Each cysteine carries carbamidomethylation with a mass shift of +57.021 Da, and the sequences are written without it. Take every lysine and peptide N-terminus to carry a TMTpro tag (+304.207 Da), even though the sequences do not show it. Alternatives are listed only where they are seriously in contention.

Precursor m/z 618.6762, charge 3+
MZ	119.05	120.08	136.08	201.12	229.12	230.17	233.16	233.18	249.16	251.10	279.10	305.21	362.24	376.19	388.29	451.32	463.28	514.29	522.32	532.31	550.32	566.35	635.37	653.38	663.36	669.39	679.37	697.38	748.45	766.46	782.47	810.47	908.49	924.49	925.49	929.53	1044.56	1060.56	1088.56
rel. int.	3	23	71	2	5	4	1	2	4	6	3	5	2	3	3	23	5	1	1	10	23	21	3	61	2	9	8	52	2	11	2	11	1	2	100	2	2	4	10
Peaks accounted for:
b6+ 925.49
Imm-Y 136.08
y3+ 653.38
b4+ 697.38
y1+ 451.32
b3+ 550.32
Imm-F 120.08
y2+ 566.35
y4+ 766.46
b5+ 810.47
b3-H2O+ 532.31
b7+ 1088.56
a4+ 669.39
b4-H2O+ 679.37
int DY-CO 251.10
int LD 229.12
b2+ 463.28
whole tag 305.21
a7+ 1060.56
y3-H2O+ 635.37
int FLD 376.19
int DY 279.10
y5+ 929.53
a5+ 782.47
b1+ 362.24
y6+ 1044.56
int LS 201.12
y4-H2O+ 748.45
a3+ 522.32
Putative IDs:
#1 GTSFLDYLSDK: 99%
Mods: only the fixed ones
Calculated monoisotopic mass: 1853.0068 Da
Cleavages seen: 10 of 10
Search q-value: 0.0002
From protein: Similar to CG31653-PA, isoform CRA_a (Bltp3b, A6IFS5)
Residues: 959-969
Species: Rattus norvegicus

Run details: Taxonomy: Rattus norvegicus. Recorded for this sample: material: hippocampus; time: young adult (8 weeks old at start); tmt mix: ethanol gavage and water gavage rats; fraction: 10. The proteins were cleaved with trypsin. Acquired on Q Exactive HF.